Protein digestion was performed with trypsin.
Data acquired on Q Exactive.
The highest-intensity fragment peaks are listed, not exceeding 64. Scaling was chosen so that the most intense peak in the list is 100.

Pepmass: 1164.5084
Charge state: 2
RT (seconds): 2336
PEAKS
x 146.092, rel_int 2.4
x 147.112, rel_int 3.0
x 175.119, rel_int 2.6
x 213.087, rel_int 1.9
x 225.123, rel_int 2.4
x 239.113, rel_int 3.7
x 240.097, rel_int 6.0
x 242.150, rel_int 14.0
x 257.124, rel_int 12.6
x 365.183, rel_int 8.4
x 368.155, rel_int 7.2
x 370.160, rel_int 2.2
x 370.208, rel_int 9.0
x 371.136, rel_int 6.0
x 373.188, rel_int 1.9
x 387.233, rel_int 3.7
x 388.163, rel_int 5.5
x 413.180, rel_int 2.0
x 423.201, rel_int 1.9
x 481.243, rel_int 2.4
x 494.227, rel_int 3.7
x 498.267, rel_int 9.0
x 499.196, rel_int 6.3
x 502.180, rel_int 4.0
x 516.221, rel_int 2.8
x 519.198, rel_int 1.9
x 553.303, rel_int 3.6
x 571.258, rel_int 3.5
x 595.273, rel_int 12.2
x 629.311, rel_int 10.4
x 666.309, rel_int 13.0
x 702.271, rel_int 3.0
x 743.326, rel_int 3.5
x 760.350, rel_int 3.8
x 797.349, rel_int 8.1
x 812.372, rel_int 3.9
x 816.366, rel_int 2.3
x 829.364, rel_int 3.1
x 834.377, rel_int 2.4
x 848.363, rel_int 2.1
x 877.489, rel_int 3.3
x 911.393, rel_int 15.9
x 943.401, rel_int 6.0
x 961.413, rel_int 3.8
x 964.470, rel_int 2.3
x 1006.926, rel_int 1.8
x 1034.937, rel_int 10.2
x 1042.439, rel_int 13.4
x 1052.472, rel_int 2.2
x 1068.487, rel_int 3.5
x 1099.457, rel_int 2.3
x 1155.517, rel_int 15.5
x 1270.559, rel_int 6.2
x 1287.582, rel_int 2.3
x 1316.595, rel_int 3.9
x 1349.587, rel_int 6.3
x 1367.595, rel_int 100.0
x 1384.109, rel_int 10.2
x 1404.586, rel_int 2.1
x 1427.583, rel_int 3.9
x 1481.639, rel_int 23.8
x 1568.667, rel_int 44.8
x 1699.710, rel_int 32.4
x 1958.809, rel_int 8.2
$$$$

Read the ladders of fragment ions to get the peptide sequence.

At charge 2+, a precursor m/z of 1164.5084 gives a neutral mass of 2327.002 Da.

y ions in order from the C-terminus, measured from water plus a proton (19.018):
y1 147.112: +128.094 = K
y3 365.183: +218.071 = a gap consistent with A + M(+15.99), or M + S
y4 494.227: +129.044 = E
y5 595.273: +101.046 = T
y6 666.309: +71.036 = A
y7 797.349: +131.040 = M
y8 911.393: +114.044 = N
y9 1042.439: +131.046 = M
y10 1155.517: +113.078 = L/I
y12 1367.595: +212.078 = a gap consistent with D + P
y13 1481.639: +114.044 = N
y14 1568.667: +87.028 = S
y15 1699.710: +131.043 = M
y17 1958.809: +259.099 = a gap consistent with C + R, or M + Q
End of the y ladder to MH+: 369.20 = a gap, not read here

b series, read from the N-terminus, beginning at a proton (1.007):
b2 242.150: +241.143 = a gap consistent with L/I + Q
b3 370.208: +128.058 = Q
b4 498.267: +128.059 = Q
b5 629.311: +131.044 = M
b6 760.350: +131.039 = M
b8 961.413: +201.063 = a gap consistent with N + S

So far the sequence reads <241.143>QQMMSN<212.078>LMNMATE<218.071>K, with masses in place of the unread parts. Leu and Ile weigh the same, so both are written L.

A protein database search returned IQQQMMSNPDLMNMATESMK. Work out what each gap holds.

IQ weighs 241.143, for the gap of 241.143.
PD weighs 212.080, for the gap of 212.078.
SM weighs 218.073, for the gap of 218.071.
Whole peptide: calculated 2327.009 Da, measured 2327.002.

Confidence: 99%
Ions assigned:
* 147.112 = y(1)
* 213.087 = int PD
* 225.123 = b(2)-NH3
* 242.150 = b(2)
* 257.124 = int QQ
* 365.183 = y(3)
* 370.208 = b(3)
* 388.163 = int QQM
* 481.243 = b(4)-NH3
* 494.227 = y(4)
* 498.267 = b(4)
* 516.221 = int QQQM
* 595.273 = y(5)
* 629.311 = b(5)
* 666.309 = y(6)
* 743.326 = b(6)-NH3
* 760.350 = b(6)
* 797.349 = y(7)
* 829.364 = b(7)-H2O
* 911.393 = y(8)
* 943.401 = b(8)-H2O
* 961.413 = b(8)
* 1034.937 = y(18)-H2O^2
* 1042.439 = y(9)
* 1099.457 = y(19)-NH3^2
* 1155.517 = y(10)
* 1349.587 = y(12)-H2O
* 1367.595 = y(12)
* 1481.639 = y(13)
* 1568.667 = y(14)
* 1699.710 = y(15)
* 1958.809 = y(17)